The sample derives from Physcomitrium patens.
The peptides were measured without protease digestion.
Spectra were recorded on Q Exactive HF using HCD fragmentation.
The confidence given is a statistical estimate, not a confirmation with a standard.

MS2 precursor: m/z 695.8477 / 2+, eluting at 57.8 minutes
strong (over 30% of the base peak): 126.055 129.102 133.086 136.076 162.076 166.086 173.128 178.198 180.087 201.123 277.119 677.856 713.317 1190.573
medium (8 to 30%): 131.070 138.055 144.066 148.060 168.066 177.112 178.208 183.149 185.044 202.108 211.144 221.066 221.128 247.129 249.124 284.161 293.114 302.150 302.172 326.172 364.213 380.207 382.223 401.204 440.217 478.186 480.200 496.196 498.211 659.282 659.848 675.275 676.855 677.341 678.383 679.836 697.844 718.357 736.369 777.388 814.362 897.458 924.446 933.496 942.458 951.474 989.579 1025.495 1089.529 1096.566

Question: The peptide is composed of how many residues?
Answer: The peptide has 12 residues.

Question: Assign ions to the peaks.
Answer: imm(Y) 136.076 | y1 166.086 | a2 173.128 | b2 201.123 | y2-H2O 277.119 | b3-H2O 284.161 | b3 302.172 | b6 678.383 | y6 713.317 | y7 814.362 | y8-H2O 924.446 | b9 933.496 | y8 942.458 | y9 1089.529 | b10 1096.566 | y10 1190.573

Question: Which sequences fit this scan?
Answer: SITFKTPGTYEF
Match confidence: very strong
Alternative assignments: -

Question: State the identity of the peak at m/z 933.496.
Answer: m/z 933.496 represents b9, namely the first 9 residues (SITFKTPGT), charge 1+.

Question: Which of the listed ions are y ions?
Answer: y1, y6, y7, y8, y9 and y10.

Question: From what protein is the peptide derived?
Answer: Plastocyanin, chloroplastic (PETE, Q9SXW9), residues 140 to 151.